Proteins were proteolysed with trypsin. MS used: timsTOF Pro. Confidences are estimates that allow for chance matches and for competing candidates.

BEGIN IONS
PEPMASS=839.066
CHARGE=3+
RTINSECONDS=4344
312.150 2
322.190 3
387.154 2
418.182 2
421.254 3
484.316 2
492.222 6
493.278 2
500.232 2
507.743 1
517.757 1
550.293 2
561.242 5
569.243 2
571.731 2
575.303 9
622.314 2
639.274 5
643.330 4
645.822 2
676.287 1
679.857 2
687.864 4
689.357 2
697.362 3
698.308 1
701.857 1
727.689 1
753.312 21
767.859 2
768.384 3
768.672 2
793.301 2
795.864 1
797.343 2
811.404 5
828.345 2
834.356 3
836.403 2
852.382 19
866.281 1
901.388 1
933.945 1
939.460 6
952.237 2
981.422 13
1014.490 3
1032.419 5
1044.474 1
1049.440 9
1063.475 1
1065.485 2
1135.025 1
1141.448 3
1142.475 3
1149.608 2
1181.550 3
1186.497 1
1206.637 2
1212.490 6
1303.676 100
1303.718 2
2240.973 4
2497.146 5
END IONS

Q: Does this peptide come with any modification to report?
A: Yep: carbamidomethylation on C10.

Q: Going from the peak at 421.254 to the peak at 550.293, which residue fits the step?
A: The observed gap, 129.039, agrees with the residue mass of glutamate (E), 129.043.

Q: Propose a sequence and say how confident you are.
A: HETAEANVEC(+57.02)APGPLQNFEVFR
Probability correct: 0.99

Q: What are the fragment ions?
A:
322.19  y2
418.18  b8-NH3++
421.25  y3
493.28  internal PGPLQ
550.29  y4
575.30  y9++
639.27  b6
643.33  y11-H2O++
687.86  y12++
697.36  y5
753.31  b7
811.40  y6
852.38  b8
901.39  b17-NH3++
939.46  y7
981.42  b9
1141.45  b10
1149.61  y9
1206.64  y10
1212.49  b11
1303.68  y11

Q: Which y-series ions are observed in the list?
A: y2, y3, y4, y5, y6, y7, y9, y10, y11 and y12.

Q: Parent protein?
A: Cystatin kininogen-type domain-containing protein (LOC110524468, A0A8C7VVB9, Oncorhynchus mykiss), residues 246 to 267; it is shared, with other genes numbering 1.

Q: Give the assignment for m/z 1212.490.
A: The peak at m/z 1212.490 is b11: the first 11 residues (HETAEANVECA), charge 1+.